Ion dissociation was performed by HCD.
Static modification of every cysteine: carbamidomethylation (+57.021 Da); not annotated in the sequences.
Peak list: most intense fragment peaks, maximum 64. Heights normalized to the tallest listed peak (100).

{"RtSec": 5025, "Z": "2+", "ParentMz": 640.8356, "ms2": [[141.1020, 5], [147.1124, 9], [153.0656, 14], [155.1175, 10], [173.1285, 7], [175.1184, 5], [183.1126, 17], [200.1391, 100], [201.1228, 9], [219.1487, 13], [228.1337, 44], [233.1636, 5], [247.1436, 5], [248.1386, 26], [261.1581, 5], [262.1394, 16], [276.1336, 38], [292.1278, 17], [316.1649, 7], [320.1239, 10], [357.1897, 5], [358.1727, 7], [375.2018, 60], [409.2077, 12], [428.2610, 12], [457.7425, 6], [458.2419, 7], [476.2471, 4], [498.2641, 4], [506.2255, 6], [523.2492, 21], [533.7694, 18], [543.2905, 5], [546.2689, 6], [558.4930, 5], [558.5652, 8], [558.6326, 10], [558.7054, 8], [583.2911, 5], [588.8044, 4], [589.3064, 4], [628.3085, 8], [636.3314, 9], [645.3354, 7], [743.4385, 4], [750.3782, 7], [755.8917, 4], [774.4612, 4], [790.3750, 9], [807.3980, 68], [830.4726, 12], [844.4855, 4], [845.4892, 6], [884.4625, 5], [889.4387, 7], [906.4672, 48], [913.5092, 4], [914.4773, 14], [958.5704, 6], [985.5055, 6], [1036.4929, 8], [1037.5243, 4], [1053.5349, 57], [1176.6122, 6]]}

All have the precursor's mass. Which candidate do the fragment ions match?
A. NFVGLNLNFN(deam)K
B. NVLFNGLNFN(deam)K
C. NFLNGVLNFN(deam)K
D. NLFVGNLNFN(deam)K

The answer is D. Counting the matched b and y ions gives 7 for A, 7 for B, 9 for C and 12 for D.

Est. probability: 99%
Peak annotations:
147.1124	y1
200.1391	a2
219.1487	FV-CO internal
228.1337	b2
233.1636	LF-CO internal
247.1436	FV internal
261.1581	LF internal
262.1394	y2
357.1897	b3-H2O
358.1727	b3-NH3
375.2018	b3
409.2077	y3
506.2255	y4-NH3
523.2492	y4
628.3085	b6-NH3
636.3314	y5
645.3354	b6
750.3782	y6
790.3750	y7-NH3
807.3980	y7
889.4387	y8-NH3
906.4672	y8
1053.5349	y9